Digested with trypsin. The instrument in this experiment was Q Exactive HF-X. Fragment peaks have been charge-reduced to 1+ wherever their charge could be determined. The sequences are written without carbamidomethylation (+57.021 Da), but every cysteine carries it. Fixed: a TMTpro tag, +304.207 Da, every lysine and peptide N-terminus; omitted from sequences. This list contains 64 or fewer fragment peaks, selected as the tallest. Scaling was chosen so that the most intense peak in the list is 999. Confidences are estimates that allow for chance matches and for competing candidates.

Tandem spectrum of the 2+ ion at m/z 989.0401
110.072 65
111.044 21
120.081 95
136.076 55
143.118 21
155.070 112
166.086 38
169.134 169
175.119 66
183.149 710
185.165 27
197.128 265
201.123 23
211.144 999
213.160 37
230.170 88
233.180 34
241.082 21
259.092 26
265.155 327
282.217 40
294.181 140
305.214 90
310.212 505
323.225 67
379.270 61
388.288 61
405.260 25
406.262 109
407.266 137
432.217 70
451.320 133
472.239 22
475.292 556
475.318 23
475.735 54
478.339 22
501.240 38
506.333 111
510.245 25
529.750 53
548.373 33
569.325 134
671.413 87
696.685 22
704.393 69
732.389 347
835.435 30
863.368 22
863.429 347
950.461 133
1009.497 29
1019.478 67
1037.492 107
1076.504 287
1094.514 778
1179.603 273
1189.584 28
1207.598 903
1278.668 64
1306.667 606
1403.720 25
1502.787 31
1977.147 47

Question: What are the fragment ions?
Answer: 166.086 is y1; 265.155 is y2; 475.292 is y4; 671.413 is y6; 406.262 is b1; 569.325 is b2; 732.389 is b3; 863.429 is b4; 950.461 is b5; 1037.492 is b6; 1094.514 is b7; 1207.598 is b8; 1306.667 is b9; 1403.720 is b10; 1502.787 is b11; 1019.478 is b6-18; 1076.504 is b7-18; 1189.584 is b8-18; 704.393 is a3; 835.435 is a4; 1009.497 is a6; 1179.603 is a8; 1278.668 is a9; 169.134 is internal VP-28; 183.149 is internal PI-28; 185.165 is internal LV-28; 197.128 is internal VP; 211.144 is internal PI; 213.160 is internal LV; 294.181 is internal PVP; 310.212 is internal LVP; 407.266 is internal PVPI; 506.333 is internal PVPIV; 120.081 is imm F; 136.076 is imm Y; 305.214 is tag ion

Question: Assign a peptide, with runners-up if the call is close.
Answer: TYYMSSGLVPVPIVF (secure, 99%)

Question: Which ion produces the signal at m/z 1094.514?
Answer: m/z: 1094.514 | Ion: b7 | Description: the first 7 residues (TYYMSSG), charge 1+

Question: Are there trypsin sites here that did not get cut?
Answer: No site was missed.